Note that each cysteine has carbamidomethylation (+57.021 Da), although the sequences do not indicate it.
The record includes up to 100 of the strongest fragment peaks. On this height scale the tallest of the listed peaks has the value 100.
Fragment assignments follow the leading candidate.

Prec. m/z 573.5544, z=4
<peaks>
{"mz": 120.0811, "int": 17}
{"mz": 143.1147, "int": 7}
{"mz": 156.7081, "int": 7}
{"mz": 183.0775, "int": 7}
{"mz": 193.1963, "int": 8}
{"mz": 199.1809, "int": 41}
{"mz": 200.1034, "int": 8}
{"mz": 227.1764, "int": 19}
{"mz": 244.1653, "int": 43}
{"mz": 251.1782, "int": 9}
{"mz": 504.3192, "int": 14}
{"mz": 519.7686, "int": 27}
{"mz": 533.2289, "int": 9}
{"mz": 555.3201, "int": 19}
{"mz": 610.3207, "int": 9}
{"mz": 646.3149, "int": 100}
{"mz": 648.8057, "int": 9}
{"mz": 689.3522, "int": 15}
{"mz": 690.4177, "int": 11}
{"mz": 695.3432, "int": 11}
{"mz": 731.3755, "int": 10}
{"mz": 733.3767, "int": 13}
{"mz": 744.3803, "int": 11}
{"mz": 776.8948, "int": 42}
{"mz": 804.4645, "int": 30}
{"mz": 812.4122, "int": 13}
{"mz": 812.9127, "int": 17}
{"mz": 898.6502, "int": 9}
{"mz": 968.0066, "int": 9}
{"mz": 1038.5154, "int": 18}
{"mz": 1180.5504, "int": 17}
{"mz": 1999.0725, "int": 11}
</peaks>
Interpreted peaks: none
Best match: unassigned
Neutral mass: 2290.188 Da

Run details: Organism(s): Homo sapiens. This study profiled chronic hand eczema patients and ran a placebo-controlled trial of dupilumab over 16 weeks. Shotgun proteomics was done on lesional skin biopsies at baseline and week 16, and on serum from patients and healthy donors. Conditions of this sample: material: skin. Protease: trypsin. Instrument used: Orbitrap Exploris 480. Fragmentation used: HCD.